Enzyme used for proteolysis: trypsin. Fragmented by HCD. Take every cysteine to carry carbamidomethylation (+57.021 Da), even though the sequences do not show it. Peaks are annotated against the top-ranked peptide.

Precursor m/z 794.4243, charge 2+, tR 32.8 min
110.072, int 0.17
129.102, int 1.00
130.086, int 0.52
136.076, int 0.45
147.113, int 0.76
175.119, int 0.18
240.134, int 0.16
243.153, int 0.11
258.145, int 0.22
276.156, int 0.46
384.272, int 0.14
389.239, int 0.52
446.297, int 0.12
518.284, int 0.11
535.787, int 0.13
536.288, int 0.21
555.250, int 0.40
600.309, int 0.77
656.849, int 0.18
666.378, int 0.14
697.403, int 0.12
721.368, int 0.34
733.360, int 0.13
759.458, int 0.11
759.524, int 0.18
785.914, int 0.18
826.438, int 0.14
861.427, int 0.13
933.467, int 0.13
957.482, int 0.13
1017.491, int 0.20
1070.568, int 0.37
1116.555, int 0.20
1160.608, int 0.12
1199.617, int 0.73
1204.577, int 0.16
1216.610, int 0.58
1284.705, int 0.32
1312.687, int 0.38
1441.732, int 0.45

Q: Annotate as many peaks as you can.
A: y1 +K at 147.113, y2 +E at 276.156, y3 +L at 389.239, y4 +E at 518.284, y10 at 1204.577, b3 +KVR at 384.272, b6 +PSE at 697.403, b7 +E at 826.438, b8 +M at 957.482, b9 +L at 1070.568, b9++ at 535.787, b10 +E at 1199.617, b10++ at 600.309, b11 +L at 1312.687, b11++ at 656.849, b12 +E at 1441.732, b12++ at 721.368, y1-H2O at 129.102, y1-NH3 at 130.086, y2-H2O at 258.145, a11 at 1284.705, precursor-NH3++ at 785.914

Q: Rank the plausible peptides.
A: KVRPSEEMLELEK [0.99]

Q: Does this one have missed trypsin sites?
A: 1 (after K1).